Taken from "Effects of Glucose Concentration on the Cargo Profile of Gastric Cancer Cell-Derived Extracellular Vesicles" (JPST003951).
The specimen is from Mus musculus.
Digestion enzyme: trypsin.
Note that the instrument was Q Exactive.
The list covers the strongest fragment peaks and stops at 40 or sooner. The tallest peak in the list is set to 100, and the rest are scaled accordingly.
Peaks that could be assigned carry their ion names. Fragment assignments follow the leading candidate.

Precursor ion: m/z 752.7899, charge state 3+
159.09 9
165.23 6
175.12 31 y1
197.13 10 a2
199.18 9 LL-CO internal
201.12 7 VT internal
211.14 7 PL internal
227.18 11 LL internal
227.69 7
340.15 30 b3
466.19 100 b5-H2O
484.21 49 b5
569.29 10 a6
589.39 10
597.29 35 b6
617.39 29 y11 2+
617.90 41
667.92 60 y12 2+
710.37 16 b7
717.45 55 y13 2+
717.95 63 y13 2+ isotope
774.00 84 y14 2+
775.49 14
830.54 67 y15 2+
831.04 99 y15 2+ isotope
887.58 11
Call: [Gln->pyro-Glu]-QLDSGLLLVTGPLVINRVPLR
Est. probability: 0.90
Other contenders: none in contention
Modifications: cyclisation to pyroglutamate on the N-terminus
Formula: C103H178N28O28
Calculated monoisotopic mass: 2255.3365 Da
Explained intensity: 89%
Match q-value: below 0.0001
Protein match: Large ribosomal subunit protein eL6 (Rpl6, P47911)
Position in protein: 175-195
Taxon: Mus musculus
Precursor neutral mass: 2255.348 Da
Residues whose order the peaks leave open: Q1-D3, S4-G5, G11-L20